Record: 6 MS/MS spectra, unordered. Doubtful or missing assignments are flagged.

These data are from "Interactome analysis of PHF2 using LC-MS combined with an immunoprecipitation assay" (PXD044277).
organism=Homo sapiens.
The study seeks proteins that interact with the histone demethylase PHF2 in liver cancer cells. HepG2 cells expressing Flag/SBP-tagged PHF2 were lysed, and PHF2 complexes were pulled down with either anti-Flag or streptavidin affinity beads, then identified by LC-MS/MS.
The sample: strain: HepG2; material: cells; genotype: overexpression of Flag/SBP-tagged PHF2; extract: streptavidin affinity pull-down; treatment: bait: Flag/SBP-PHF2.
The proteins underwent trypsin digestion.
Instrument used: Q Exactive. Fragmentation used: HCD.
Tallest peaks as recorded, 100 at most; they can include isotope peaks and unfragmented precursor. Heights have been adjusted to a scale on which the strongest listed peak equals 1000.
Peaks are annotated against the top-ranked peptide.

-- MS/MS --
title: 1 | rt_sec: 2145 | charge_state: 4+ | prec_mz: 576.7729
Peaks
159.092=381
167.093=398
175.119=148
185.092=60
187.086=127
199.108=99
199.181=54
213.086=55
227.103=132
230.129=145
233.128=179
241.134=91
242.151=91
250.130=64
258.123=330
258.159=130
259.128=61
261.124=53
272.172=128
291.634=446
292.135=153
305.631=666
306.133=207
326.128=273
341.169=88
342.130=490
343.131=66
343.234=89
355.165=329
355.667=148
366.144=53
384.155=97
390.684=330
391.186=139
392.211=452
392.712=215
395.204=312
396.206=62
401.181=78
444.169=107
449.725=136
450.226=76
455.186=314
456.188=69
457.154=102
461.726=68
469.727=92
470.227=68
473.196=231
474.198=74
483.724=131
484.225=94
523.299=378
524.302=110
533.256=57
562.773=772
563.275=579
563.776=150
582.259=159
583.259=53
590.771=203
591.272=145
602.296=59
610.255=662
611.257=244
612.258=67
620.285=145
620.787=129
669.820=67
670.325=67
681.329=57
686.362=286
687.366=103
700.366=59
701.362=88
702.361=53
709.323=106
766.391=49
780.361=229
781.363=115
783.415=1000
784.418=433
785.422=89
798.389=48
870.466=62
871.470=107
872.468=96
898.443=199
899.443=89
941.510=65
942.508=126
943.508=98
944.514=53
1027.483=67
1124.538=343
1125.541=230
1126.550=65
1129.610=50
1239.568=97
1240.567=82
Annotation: y6 at 783.415, y9++ at 562.773, b4++ at 305.631, b4 at 610.255, y9++ isotope at 563.275, internal DPE at 342.130, y6++ at 392.211, y6 isotope at 784.418, a1 at 167.093, imm W at 159.092, y4 at 523.299, y9 at 1124.538, b6++ at 390.684, internal AW at 258.123, b5++ at 355.165, b3-H2O at 455.186, y3 at 395.204, y5 at 686.362, b2 at 326.128, b4 isotope at 611.257, b3 at 473.196, y9 isotope at 1125.541, b6 at 780.361, y6++ isotope at 392.712, b4++ isotope at 306.133, b9++ at 590.771, y7 at 898.443, internal PY-CO at 233.128, a4 at 582.259, y9++ 2nd isotope at 563.776, y1 at 175.119, b5++ isotope at 355.667, y10++ at 620.285, internal AW-CO at 230.129, b9++ isotope at 591.272, b6++ isotope at 391.186, y7++ at 449.725, internal PE at 227.103, b7++ at 483.724, y10++ isotope at 620.787, b6 isotope at 781.363, y4 isotope at 524.302, b5 at 709.323, y5 isotope at 687.366, internal DPED at 457.154, internal PE-CO at 199.108, y10 at 1239.568, b7++ isotope at 484.225, y7 isotope at 899.443, y6 2nd isotope at 785.422, y10 isotope at 1240.567, internal WVD at 401.181, y7++ isotope at 450.226, b3 isotope at 474.198, b3-H2O isotope at 456.188, y11++ at 669.820, b4 2nd isotope at 612.258, y11++ isotope at 670.325, y8 at 1027.483, internal DPE isotope at 343.131, y9 2nd isotope at 1126.550, y3 isotope at 396.206, internal AW isotope at 259.128, internal DP-CO at 185.092, b8++ at 533.256, a5 at 681.329, internal DP at 213.086, a4 isotope at 583.259, internal PY at 261.124, y6-NH3 at 766.391
Plausible peptides: {"H[+57.0215]MFHVAWVDPEDPYKGYR": "45%", "[+57.0215]-HMFHVAWVDPEDPYKGYR": "25%"}
Too few site-determining ions to place the modification firmly.
Observed mass: 2303.062 Da

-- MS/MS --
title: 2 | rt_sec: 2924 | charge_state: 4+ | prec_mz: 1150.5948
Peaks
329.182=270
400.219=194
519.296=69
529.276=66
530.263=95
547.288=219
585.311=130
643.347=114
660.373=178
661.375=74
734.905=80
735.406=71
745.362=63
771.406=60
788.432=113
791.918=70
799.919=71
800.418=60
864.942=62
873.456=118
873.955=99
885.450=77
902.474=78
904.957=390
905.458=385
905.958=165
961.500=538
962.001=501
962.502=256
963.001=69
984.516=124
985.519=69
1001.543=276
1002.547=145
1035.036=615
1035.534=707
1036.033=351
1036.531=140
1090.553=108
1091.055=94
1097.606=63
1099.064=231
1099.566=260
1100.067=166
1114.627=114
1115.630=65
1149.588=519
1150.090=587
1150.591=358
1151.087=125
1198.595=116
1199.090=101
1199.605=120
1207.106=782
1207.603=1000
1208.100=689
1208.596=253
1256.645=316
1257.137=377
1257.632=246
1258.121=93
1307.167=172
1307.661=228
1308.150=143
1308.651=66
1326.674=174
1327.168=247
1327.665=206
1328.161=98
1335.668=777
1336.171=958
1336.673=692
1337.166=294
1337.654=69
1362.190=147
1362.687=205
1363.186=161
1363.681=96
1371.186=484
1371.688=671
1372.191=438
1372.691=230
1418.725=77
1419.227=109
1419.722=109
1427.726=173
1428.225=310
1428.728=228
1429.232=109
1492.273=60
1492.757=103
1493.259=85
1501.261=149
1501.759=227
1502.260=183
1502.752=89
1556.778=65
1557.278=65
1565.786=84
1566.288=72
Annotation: y20++ isotope at 1207.603, y23++ isotope at 1336.171, y20++ at 1207.106, y23++ at 1335.668, y17++ isotope at 1035.534, y23++ 2nd isotope at 1336.673, y20++ 2nd isotope at 1208.100, y24++ isotope at 1371.688, y17++ at 1035.036, y16++ at 961.500, y16++ isotope at 962.001, y24++ at 1371.186, y24++ 2nd isotope at 1372.191, y15++ at 904.957, y15++ isotope at 905.458, y21++ isotope at 1257.137, p++++ at 1150.591, y17++ 2nd isotope at 1036.033, y21++ at 1256.645, y25++ isotope at 1428.225, y23++ 3rd isotope at 1337.166, b9 at 1001.543, b3 at 329.182, y18++ isotope at 1099.566, y16++ 2nd isotope at 962.502, y20++ 3rd isotope at 1208.596, y23-H2O++ isotope at 1327.168, y21++ 2nd isotope at 1257.632, y18++ at 1099.064, y24++ 3rd isotope at 1372.691, y22++ isotope at 1307.661, y25++ 2nd isotope at 1428.728, y26++ isotope at 1501.759, b5 at 547.288, y23-H2O++ 2nd isotope at 1327.665, y24-H2O++ isotope at 1362.687, b4 at 400.219, y26++ 2nd isotope at 1502.260, b6 at 660.373, y23-H2O++ at 1326.674, y25++ at 1427.726, y22++ at 1307.167, y18++ 2nd isotope at 1100.067, y15++ 2nd isotope at 905.958, y24-H2O++ 2nd isotope at 1363.186, y26++ at 1501.261, y24-H2O++ at 1362.190, b9 isotope at 1002.547, y17++ 3rd isotope at 1036.531, y5 at 585.311, b9-NH3 at 984.516, y20-NH3++ at 1198.595, b10 at 1114.627, b6-NH3 at 643.347, b7 at 788.432, y25-H2O++ isotope at 1419.227, y25++ 3rd isotope at 1429.232, y25-H2O++ 2nd isotope at 1419.722, y18-NH3++ at 1090.553, y26-NH3++ at 1492.757, y20-NH3++ isotope at 1199.090, y23-H2O++ 3rd isotope at 1328.161, y24-H2O++ 3rd isotope at 1363.681, b5-NH3 at 530.263, y18-NH3++ isotope at 1091.055, y26++ 3rd isotope at 1502.752, y26-NH3++ isotope at 1493.259, y12++ at 734.905, b8 at 902.474, b8-NH3 at 885.450, y25-H2O++ at 1418.725, b6 isotope at 661.375, y12++ isotope at 735.406, y16++ 3rd isotope at 963.001, b9-NH3 isotope at 985.519, a5 at 519.296, b5-H2O at 529.276, y27-NH3++ isotope at 1557.278, y27-NH3++ at 1556.778, b10 isotope at 1115.630, b10-NH3 at 1097.606, b7-NH3 at 771.406
Plausible peptides: {"TNIAFLQNVLNNQQFLAGTVDTQFID[-18.0106]ENPELFQLRPAQNR": "85%"}
Protein: Pyruvate carboxylase, mitochondrial (PC, P11498) | Organism: Homo sapiens | Observed mass: 4598.350 Da | Order not shown by the fragments: T1-I3, N11-Q14, D21-T22, D26-N28, P29-R35, P36-R40

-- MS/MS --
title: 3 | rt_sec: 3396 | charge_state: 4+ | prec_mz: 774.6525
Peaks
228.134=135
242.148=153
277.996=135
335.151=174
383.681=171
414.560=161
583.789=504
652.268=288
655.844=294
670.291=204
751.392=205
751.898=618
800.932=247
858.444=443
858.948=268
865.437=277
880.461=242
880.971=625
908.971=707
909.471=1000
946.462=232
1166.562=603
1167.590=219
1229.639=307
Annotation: y16++ isotope at 909.471, y16++ at 908.971, b10 at 1166.562, b10++ at 583.789, y15++ at 858.444, y15++ isotope at 858.948, y14++ at 800.932, y13++ at 751.392, b2 at 242.148
Plausible peptides: {"LQVEHTVTEEITDVDLVHAQIH[+57.0215]VAEGR": "15%", "LQVEHTVTEEITDVDLVH[+57.0215]AQIHVAEGR": "15%", "LQVEHTVTEEITDVDLVHAQIHVAE[+57.0215]GR": "5%"}
Too few site-determining ions to place the modification firmly.
Observed mass: 3094.581 Da

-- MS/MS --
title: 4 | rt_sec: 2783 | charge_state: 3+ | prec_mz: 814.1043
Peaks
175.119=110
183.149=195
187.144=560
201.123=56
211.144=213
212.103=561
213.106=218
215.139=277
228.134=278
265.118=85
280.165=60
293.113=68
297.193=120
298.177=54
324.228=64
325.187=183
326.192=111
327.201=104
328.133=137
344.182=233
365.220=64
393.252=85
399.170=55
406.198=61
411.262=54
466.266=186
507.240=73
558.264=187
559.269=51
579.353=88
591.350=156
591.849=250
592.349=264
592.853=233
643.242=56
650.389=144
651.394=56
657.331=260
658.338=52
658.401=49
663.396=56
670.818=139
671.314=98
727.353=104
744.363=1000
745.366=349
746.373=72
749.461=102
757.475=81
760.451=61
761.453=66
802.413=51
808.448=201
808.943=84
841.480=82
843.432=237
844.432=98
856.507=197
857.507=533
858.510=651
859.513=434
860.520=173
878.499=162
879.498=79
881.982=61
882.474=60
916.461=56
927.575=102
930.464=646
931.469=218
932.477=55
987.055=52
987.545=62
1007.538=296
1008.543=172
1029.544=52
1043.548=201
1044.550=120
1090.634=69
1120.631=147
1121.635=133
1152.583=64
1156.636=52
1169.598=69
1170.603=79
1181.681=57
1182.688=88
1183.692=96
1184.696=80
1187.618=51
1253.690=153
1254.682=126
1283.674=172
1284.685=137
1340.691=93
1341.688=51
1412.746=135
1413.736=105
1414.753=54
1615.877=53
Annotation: y7 at 744.363, y9 at 930.464, y7 isotope at 745.366, b2 at 228.134, y6 at 657.331, y8 at 843.432, y9 isotope at 931.469, y10 at 1043.548, y5 at 558.264, y12 at 1253.690, y12 isotope at 1254.682, y10 isotope at 1044.550, y1 at 175.119, b3 at 327.201, y8 isotope at 844.432, y13 at 1340.691, b11-NH3 at 1170.603, y7 2nd isotope at 746.373, b11-H2O at 1169.598, internal PLL at 324.228, internal SPL-H2O at 280.165, b8 at 916.461, y9 2nd isotope at 932.477, internal SPLL at 411.262, internal SPL at 298.177, y6 isotope at 658.338, b9 at 1029.544, y11 at 1156.636, b11 at 1187.618, b7 at 802.413, y5 isotope at 559.269, y13 isotope at 1341.688
Plausible peptides: {"LNVTSTWNLASPLLSVSVD[-18.0106]GTQR": "80%", "LNVTSTWNLASPLLSVSVDGT[-18.0106]QR": "5%"}
Too few site-determining ions to place the modification firmly.
Protein: Propionyl-CoA carboxylase alpha chain, mitochondrial (PCCA, P05165) | Organism: Homo sapiens | Observed mass: 2439.291 Da

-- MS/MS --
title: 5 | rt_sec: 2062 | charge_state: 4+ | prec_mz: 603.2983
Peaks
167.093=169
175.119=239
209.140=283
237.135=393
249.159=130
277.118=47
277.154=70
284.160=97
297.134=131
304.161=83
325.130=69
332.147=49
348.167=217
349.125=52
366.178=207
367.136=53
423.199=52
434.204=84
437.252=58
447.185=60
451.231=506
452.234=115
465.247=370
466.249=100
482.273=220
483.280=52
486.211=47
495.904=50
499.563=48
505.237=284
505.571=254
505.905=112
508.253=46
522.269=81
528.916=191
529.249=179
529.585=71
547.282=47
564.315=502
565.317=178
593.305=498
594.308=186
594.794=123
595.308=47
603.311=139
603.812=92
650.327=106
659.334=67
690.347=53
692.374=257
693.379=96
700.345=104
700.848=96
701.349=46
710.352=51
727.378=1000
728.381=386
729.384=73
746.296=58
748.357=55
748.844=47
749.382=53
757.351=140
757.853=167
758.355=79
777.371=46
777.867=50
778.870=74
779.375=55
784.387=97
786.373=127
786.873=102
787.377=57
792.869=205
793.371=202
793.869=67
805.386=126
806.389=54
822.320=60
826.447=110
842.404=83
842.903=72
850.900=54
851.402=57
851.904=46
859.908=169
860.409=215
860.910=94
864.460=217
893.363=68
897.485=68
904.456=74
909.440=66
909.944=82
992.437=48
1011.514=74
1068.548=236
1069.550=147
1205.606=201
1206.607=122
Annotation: y5 at 727.378, y3 at 451.231, y4 at 564.315, b5 at 593.305, b2 at 237.135, y5 isotope at 728.381, b4 at 465.247, b13+++ at 505.237, a2 at 209.140, b6 at 692.374, b13+++ isotope at 505.571, y1 at 175.119, y9 at 1068.548, b3-H2O at 348.167, y14++ isotope at 860.409, b3 at 366.178, b14++ at 792.869, b14++ isotope at 793.371, y10 at 1205.606, b14+++ at 528.916, b5 isotope at 594.308, b14+++ isotope at 529.249, y4 isotope at 565.317, y14++ at 859.908, b13++ isotope at 757.853, y9 isotope at 1069.550, b13++ at 757.351, internal YL-CO at 249.159, y13++ at 786.373, y10-NH3++ at 594.794, y10 isotope at 1206.607, y3 isotope at 452.234, b13+++ 2nd isotope at 505.905, y6 at 826.447, y11++ at 700.345, y13++ isotope at 786.873, b4 isotope at 466.249, y11++ isotope at 700.848, b6 isotope at 693.379, y14++ 2nd isotope at 860.910, y3-NH3 at 434.204, b15++ at 842.404, y2 at 304.161, y15++ isotope at 909.944, b13++ 2nd isotope at 758.355, y5 2nd isotope at 729.384, b15++ isotope at 842.903, b14+++ 2nd isotope at 529.585, internal YL at 277.154, y7 at 897.485, b14++ 2nd isotope at 793.869, y15++ at 909.440, a4 at 437.252, y13++ 2nd isotope at 787.377, y14-H2O++ isotope at 851.402, y14-H2O++ at 850.900, internal GDH[+57.0215] at 367.136, y5-NH3 at 710.352, y13-H2O++ isotope at 777.867, internal H[+57.0215]H at 332.147, b5 2nd isotope at 595.308, internal FE at 277.118, y4-NH3 at 547.282, b13-NH3++ at 748.844, y11++ 2nd isotope at 701.349, y13-H2O++ at 777.371, y14-H2O++ 2nd isotope at 851.904
Plausible peptides: {"HVEVQVFGDH[+57.0215]HGNAVYLFER": "65%", "HVEVQVFGD[+57.0215]HHGNAVYLFER": "5%"}
Too few site-determining ions to place the modification firmly.
Observed mass: 2409.164 Da

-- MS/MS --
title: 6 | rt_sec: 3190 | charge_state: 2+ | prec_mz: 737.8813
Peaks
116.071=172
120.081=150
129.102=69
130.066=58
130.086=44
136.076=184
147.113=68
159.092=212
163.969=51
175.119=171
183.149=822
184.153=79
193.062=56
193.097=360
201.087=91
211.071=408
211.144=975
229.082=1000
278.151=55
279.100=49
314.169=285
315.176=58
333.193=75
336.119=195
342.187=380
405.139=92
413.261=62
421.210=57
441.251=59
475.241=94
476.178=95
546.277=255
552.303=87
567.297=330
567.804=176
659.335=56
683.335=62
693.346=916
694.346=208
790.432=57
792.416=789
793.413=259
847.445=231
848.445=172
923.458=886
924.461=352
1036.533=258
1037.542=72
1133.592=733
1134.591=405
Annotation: b2 at 229.082, internal LP at 211.144, y5 at 693.346, y7 at 923.458, internal LP-CO at 183.149, y6 at 792.416, y9 at 1133.592, b2-H2O at 211.071, y9 isotope at 1134.591, internal PLM at 342.187, y7 isotope at 924.461, y9++ at 567.297, a3 at 314.169, y6 isotope at 793.413, y8 at 1036.533, y4 at 546.277, imm W at 159.092, y5 isotope at 694.346, y9++ isotope at 567.804, y1 at 175.119, imm F at 120.081, y3 at 475.241, a2 at 201.087, b5 at 552.303, internal LP-CO isotope at 184.153, y8 isotope at 1037.542, internal PLMV at 441.251, a3 isotope at 315.176, b4-H2O at 421.210
Plausible peptides: {"[+42.0106]-EGLPLMVFANWR": "70%"}
Observed mass: 1473.748 Da